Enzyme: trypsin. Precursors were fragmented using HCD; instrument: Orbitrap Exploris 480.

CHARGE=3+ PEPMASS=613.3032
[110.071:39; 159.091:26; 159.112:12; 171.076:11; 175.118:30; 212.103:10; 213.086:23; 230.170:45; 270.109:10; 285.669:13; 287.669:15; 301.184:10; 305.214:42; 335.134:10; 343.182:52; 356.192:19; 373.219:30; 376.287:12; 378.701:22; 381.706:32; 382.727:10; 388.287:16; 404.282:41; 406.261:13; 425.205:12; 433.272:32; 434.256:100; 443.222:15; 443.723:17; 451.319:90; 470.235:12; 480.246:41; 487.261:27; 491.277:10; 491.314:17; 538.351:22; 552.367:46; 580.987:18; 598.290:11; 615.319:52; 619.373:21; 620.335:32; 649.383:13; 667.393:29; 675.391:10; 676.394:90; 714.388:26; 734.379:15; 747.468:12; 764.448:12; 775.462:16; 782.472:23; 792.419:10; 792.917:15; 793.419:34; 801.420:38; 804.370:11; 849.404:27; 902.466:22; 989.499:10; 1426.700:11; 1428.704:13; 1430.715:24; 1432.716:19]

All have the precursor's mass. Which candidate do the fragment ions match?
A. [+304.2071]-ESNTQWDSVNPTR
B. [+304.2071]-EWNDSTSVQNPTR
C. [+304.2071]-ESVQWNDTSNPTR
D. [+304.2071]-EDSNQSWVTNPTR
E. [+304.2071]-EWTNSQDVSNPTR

It's B: [+304.2071]-EWNDSTSVQNPTR.

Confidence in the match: 99%
Fragment ions:
* 159.091 = Imm-W
* 175.118 = y1
* 305.214 = tag ion
* 356.192 = y3-NH3
* 373.219 = y3
* 406.261 = a1
* 434.256 = b1
* 443.222 = y8-NH3++
* 470.235 = y4-NH3
* 487.261 = y4
* 598.290 = y5-NH3
* 615.319 = y5
* 620.335 = b2
* 714.388 = y6
* 734.379 = b3
* 801.420 = y7
* 849.404 = b4
* 902.466 = y8
* 989.499 = y9